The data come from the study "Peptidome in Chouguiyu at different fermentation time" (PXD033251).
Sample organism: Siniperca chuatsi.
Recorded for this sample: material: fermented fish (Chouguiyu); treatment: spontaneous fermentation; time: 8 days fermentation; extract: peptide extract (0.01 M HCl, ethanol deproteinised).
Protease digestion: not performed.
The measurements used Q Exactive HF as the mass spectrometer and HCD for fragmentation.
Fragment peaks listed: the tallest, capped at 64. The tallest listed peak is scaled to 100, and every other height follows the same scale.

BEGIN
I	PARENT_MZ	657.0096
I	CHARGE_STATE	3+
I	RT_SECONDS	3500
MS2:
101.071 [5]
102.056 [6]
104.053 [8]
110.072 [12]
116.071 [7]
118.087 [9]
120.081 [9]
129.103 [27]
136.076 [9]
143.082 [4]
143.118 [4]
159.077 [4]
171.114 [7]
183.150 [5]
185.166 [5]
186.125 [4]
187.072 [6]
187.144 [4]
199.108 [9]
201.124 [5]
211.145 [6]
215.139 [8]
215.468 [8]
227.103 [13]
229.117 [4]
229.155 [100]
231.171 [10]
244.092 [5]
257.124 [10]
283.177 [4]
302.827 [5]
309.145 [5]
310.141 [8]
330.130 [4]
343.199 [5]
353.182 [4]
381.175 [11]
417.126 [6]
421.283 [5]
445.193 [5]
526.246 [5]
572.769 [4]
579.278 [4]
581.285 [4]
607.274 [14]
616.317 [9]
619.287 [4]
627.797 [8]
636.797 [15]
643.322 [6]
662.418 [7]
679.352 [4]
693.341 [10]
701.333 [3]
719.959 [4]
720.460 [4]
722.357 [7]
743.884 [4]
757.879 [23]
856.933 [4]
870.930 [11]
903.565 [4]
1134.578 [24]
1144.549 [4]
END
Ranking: {"TPGKMQGSLEDQIVAANPL": "90%"}
Molecular formula: C84H141N23O29S
Calculated mass: 1967.9986 Da
Precursor error: +4.2 ppm
Explained intensity: 40%
Bonds covered: 7 of 18
Order not fixed by the main ion series: T1-P2, G3-Q6, G7-D11, V14-A16, P18-L19
Interpreted peaks: 101.071 -> immonium Q, 102.056 -> immonium E, 104.053 -> immonium M, 171.114 -> a2, 199.108 -> b2, 211.145 -> y2-H2O, 229.155 -> y2, 257.124 -> AAN internal, 283.177 -> PGK internal, 343.199 -> y3, 445.193 -> SLED internal, 572.769 -> b11^2+, 627.797 -> b12-H2O^2+, 636.797 -> b12^2+, 643.322 -> b6, 693.341 -> b13^2+, 870.930 -> b17^2+